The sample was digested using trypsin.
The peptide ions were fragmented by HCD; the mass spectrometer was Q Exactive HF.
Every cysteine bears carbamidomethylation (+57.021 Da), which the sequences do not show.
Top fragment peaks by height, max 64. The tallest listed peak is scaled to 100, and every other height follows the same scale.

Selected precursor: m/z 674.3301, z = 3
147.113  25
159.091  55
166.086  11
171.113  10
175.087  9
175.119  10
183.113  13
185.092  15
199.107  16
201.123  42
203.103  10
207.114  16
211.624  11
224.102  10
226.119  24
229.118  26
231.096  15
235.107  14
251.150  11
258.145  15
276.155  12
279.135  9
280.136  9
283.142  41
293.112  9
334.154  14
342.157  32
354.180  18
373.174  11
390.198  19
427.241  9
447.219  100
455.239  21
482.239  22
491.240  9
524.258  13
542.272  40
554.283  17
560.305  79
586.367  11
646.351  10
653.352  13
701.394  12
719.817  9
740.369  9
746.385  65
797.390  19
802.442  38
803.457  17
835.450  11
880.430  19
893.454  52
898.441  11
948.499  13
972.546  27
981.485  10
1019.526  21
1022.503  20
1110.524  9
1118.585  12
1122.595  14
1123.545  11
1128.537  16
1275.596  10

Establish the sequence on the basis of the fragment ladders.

The precursor's neutral mass is 2019.968 Da, given m/z 674.3301 and charge 3+.

The y-ion series, read from the C-terminus, with a start of 19.018 (water plus a proton):
y1 147.113: +128.095 = K
y2 276.155: +129.042 = E
y3 390.198: +114.043 = N
y4 447.219: +57.021 = G
y5 560.305: +113.086 = L/I
y6 746.385: +186.080 = W
y7 893.454: +147.069 = F
y8 1022.503: +129.049 = E
y9 1123.545: +101.042 = T
From the last y ion to the whole peptide (MH+): 897.43 = unidentified residues

For the b series, read from the N-terminus and start from a proton (1.007):
b ion 342.157: +341.150 = unidentified residues
b ion 455.239: +113.082 = L/I
b ion 542.272: +87.033 = S
b ion 740.369: +198.097 = a mass that would fit P + T
b ion 797.390: +57.021 = G
b ion 898.441: +101.051 = T
b ion 1128.537: +230.096 = a mass that would fit E + T, or M + V
b ion 1275.596: +147.059 = F

So far the sequence reads <341.150>LS<198.097>GTTEFWLGNEK, with masses in place of the unread parts. Leu and Ile weigh the same, so both are written L.

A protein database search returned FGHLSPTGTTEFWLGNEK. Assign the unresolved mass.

The gap of 341.150 is FGH, calculated 341.149.
The gap of 198.097 is PT, calculated 198.100.
Peptide mass: 2019.969 Da (calculated).

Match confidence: very high
What each peak is: 147.113: y_1, 276.155: y_2, 390.198: y_3, 447.219: y_4, 560.305: y_5, 746.385: y_6, 893.454: y_7, 1022.503: y_8, 1123.545: y_9, 342.157: b_3, 455.239: b_4, 542.272: b_5, 740.369: b_7, 797.390: b_8, 898.441: b_9, 1128.537: b_11, 1275.596: b_12, 258.145: y_2-18, 373.174: y_3-17, 524.258: b_5-18, 880.430: b_9-18, 981.485: b_10-18, 491.240: b_10-18^2+, 1110.524: b_11-18, 171.113: internal LG, 183.113: internal LS-18, 185.092: internal SP, 199.107: internal PT, 201.123: internal LS, 203.103: internal TT, 231.096: internal TE, 251.150: internal HL, 334.154: internal FW, 159.091: imm W